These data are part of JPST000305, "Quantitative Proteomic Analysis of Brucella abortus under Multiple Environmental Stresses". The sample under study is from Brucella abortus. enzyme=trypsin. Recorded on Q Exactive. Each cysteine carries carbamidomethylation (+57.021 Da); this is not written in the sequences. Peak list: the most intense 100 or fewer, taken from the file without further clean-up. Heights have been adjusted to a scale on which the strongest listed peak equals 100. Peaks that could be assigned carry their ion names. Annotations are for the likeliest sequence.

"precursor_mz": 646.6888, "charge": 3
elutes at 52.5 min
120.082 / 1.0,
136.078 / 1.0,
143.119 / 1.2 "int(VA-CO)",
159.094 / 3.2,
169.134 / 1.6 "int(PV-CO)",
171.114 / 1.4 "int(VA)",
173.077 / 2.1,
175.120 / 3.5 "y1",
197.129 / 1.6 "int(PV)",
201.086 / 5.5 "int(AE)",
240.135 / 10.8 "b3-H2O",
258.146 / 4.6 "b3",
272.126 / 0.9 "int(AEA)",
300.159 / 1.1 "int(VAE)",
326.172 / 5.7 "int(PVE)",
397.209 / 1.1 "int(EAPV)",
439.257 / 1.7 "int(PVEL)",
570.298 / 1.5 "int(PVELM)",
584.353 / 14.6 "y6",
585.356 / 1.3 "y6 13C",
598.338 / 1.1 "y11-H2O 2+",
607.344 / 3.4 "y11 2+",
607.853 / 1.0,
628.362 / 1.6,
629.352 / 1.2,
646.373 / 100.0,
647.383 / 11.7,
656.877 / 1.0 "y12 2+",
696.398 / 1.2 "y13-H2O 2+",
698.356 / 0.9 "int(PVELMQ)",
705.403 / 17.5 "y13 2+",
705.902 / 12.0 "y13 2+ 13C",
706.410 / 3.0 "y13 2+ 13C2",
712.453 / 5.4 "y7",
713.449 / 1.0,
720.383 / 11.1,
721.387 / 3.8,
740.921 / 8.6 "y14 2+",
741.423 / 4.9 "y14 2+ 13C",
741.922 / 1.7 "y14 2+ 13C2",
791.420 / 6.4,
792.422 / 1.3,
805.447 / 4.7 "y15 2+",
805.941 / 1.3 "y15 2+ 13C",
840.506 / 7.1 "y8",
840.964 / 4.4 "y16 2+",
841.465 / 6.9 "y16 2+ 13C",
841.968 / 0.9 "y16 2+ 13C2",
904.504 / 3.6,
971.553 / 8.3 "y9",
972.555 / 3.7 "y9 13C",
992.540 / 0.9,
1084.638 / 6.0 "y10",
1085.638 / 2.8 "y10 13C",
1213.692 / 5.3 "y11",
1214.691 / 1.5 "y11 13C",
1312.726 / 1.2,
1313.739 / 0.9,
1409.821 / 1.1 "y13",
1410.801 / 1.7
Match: ASVAEAPVELMQKPLGAAR
Estimated confidence: 99%
Modifications: none
Calculated monoisotopic mass: 1937.0404 Da
Precursor mass error: +2.1 ppm
Explained intensity: 53%
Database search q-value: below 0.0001
Observed mass: 1937.045 Da
Order taken from the database: A1-V3, P14-A18